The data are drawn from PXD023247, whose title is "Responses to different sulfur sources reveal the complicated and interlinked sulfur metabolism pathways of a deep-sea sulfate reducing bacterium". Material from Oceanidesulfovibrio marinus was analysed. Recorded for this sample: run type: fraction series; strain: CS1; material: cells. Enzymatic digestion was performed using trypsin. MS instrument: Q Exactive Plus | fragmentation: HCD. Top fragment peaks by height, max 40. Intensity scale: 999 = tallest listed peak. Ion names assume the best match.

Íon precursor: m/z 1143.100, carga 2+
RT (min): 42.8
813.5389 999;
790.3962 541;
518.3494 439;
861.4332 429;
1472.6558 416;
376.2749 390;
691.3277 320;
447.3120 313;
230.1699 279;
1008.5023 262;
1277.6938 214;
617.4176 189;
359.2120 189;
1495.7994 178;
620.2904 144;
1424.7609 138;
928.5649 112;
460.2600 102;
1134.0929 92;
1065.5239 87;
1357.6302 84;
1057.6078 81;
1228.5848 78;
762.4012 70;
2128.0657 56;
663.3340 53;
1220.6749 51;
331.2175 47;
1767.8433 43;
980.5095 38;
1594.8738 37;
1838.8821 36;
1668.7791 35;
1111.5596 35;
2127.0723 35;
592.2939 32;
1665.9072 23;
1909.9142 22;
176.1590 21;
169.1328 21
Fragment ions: 376.2749 y1 +K(tmt); 447.3120 y2 +A; 518.3494 y3 +A; 617.4176 y4 +V; 813.5389 y6 +PV; 928.5649 y7 +D; 1057.6078 y8 +E; 1220.6749 y9 +Y; 1277.6938 y10 +G; 1424.7609 y11 +F; 1495.7994 y12 +A; 1594.8738 y13 +V; 1665.9072 y14 +A; 359.2120 b1 +(tmt)-E; 460.2600 b2 +T; 620.2904 b3 +C(cam); 691.3277 b4 +A; 790.3962 b5 +V; 861.4332 b6 +A; 1008.5023 b7 +F; 1065.5239 b8 +G; 1228.5848 b9 +Y; 1357.6302 b10 +E; 1472.6558 b11 +D; 1668.7791 b13 +PV; 1767.8433 b14 +V; 1838.8821 b15 +A; 1909.9142 b16 +A; 331.2175 a1; 592.2939 a3; 663.3340 a4; 762.4012 a5; 980.5095 a7; 1134.0929 parent-18^2; 230.1699 cleaved tag
First choice: (tmt)-ETC(cam)AVAFGYEDPVVAAK(tmt)
Conf.: 0.99
Also possible: none
Formula: C97[13C]8H163N21[15N]2O31S; Theoretical neutral mass: 2284.1815 Da; Cleavages seen: 15 of 16; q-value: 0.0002; Residues the ladder does not order: P12-V13